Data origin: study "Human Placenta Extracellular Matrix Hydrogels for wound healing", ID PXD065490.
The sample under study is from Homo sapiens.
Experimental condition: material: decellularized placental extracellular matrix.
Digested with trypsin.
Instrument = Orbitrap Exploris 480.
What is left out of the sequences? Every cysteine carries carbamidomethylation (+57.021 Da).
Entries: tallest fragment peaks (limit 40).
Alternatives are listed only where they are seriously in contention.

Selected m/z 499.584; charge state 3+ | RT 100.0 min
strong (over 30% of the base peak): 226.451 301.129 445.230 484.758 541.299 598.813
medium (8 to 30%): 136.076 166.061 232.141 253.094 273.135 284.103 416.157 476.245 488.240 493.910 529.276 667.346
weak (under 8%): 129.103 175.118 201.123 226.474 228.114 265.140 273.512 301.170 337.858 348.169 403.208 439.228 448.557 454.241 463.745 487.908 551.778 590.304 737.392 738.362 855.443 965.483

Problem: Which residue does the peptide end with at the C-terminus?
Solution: Arginine, written R.

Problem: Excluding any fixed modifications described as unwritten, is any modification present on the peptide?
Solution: None to report.

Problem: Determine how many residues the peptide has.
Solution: It contains 12 residues.

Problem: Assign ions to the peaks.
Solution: y(1) +R 175.12 | y(2) +G 232.14 | y(5) +PAE 529.28 | y(5)^2 265.14 | y(8)^2 +PWR 484.76 | y(9)^2 +L 541.30 | y(10)^2 +D 598.81 | y(11)^2 +H 667.35 | y(11)^3 445.23 | b(2) +YH 301.13 | b(3) +D 416.16 | y(8)-NH3^2 476.25 | y(10)-NH3^2 590.30 | a(2) 273.14 | precursor-NH3^3 493.91 | int(HD) 253.09 | int(RPAE) 454.24 | imm Y 136.08

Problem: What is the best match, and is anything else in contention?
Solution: YHDLPWRPAEGR, 99%